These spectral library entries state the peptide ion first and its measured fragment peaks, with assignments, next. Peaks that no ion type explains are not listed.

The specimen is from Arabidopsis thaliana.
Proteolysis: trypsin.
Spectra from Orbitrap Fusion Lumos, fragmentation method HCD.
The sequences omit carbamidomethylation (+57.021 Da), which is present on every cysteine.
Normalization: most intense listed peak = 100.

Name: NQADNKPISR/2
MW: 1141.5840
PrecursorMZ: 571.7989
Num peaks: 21
158.092 6 y1-NH3
175.119 21 y1
226.082 28 b2-NH3
243.109 48 b2
243.146 6 NK internal
262.151 9 y2
297.118 8 b3-NH3
314.147 17 b3
375.232 8 y3
450.748 16 y8(2+)
472.290 95 y4
505.774 18 y9-H2O(2+)
506.269 26 y9-NH3(2+)
514.776 10 y9(2+)
563.287 24 prec-NH3(2+)
600.386 16 y5
714.428 41 y6
829.456 46 y7
882.481 7 y8-H2O
883.469 8 y8-NH3
900.493 100 y8
Confidence: high, 99%

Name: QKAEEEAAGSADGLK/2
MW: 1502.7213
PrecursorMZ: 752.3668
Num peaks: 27
129.102 84 y1-H2O
130.085 19 y1-NH3
147.112 30 y1
201.085 8 AE internal
239.150 69 b2-H2O
240.134 50 b2-NH3
257.161 12 b2
311.171 21 b3-NH3
317.219 47 y3
328.197 15 b3
432.245 14 y4
440.214 12 b4-NH3
503.286 14 y5
590.321 13 y6
647.336 54 y7
688.341 13 y14(2+)
718.375 50 y8
743.366 100 prec-H2O(2+)
789.413 51 y9
840.387 11 b8-NH3
900.437 11 y10-H2O
918.456 36 y10
983.452 11 b10-H2O
1047.497 50 y11
1158.520 14 y12-H2O
1176.544 42 y12
1247.580 90 y13
Confidence: high, 99%

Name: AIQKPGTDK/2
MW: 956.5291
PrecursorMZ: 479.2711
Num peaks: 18
129.102 37 y1-H2O
147.113 12 y1
157.133 100 a2
185.128 27 b2
242.150 8 IQ internal
262.139 9 y2
363.187 7 y3
371.157 15 PGTD internal
378.208 15 y7-H2O(2+)
378.702 11 y7-NH3(2+)
443.753 16 y8(2+)
470.753 8 prec-NH3(2+)
499.253 18 y5-H2O
517.263 93 y5
645.357 37 y6
755.405 16 y7-H2O
756.392 38 y7-NH3
773.416 43 y7
Confidence: high, 99%

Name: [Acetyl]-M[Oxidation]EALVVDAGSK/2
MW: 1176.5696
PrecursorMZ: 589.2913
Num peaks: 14
129.102 15 y1-H2O
147.113 14 y1
190.053 100 b1
291.164 13 y3
319.096 55 b2
362.204 25 y4
390.134 60 b3
477.230 22 y5
503.220 13 b4
576.296 33 y6
675.366 64 y7
788.451 45 y8
859.490 23 y9
988.532 53 y10
Confidence: high, 99%